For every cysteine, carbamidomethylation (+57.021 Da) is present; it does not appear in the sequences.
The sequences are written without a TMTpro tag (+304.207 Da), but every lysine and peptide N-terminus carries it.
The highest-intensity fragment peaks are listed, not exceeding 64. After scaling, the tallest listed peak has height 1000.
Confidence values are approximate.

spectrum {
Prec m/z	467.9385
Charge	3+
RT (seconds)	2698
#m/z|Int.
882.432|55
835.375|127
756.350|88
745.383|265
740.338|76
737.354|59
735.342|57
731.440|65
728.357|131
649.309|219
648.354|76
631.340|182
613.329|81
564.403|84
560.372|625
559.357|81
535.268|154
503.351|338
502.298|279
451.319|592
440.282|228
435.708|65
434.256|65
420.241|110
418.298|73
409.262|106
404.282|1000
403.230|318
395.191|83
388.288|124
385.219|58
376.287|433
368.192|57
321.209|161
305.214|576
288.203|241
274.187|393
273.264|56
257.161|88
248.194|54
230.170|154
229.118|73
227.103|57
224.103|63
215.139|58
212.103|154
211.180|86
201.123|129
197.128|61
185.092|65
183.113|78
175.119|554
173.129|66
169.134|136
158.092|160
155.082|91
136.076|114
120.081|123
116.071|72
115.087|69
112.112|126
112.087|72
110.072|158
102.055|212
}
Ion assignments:
imm. E	102.055
imm. R-NH3	112.087
internal GP	155.082
y1-NH3	158.092
y1	175.119
internal EV-CO	201.123
internal PN	212.103
internal EV	229.118
y2-NH3	257.161
y2	274.187
tag ion	305.214
internal VGPN	368.192
a1	376.287
y3-H2O	385.219
y3	403.230
b1	404.282
y4	502.298
b2	503.351
b3	560.372
y5-H2O	613.329
y5	631.340
y6-NH3	728.357
y6	745.383
y8-NH3	882.432
Assignment: VVGPNEVEVR (confidence 99%)
Modified residues: only the fixed ones
Chemical formula: C55[13C]7H105N15[15N]2O19
Monoisotopic mass: 1400.7948 Da
Error: -0.8 ppm
Intensity explained: 58%
Backbone bonds with an ion: 9 of 9
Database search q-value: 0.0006
Observed mass: 1400.794 Da
Order taken from the database: none

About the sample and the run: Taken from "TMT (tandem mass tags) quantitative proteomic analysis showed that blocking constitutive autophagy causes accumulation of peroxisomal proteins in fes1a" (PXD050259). Taxonomy: Arabidopsis thaliana. Sample details: material: seedlings; medium: MS solid medium. Digestion protease: trypsin. Measured on Q Exactive HF (HCD).